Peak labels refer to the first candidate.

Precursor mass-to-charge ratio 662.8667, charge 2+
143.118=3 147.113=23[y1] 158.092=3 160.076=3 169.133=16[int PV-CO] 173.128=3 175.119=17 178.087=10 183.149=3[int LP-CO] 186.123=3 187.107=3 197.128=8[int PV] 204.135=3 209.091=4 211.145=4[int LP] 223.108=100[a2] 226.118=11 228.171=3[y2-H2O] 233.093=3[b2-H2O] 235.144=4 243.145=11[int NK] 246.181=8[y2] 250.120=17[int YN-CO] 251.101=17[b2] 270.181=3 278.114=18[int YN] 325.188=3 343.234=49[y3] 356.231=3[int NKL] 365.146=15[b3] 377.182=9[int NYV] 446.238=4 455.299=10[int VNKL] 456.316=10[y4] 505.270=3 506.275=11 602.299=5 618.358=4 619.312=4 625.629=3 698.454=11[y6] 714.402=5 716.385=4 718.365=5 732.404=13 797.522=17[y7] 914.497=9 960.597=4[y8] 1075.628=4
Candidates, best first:
1) SYNYVNKLPVK | 99%
Elemental formula: C62H97N15O17 | Theoretical neutral mass: 1323.7187 Da | Precursor mass error: +0.1 ppm | Bond coverage: 8 of 10 | Source protein: NPC intracellular cholesterol transporter 2 (NPC2, F7CIW5) | Protein positions: 106-116 | Protein's organism: Equus caballus | Residues the ladder does not order: S1-Y2, N6-K7

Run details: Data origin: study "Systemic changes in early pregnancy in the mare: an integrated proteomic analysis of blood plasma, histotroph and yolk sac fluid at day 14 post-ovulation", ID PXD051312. In terms of species, the sample is from Equus caballus. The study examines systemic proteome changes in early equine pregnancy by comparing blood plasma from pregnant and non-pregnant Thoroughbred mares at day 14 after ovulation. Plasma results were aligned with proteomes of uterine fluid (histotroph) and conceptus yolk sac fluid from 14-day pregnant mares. enzyme=trypsin. For these spectra the fragmentation method was HCD.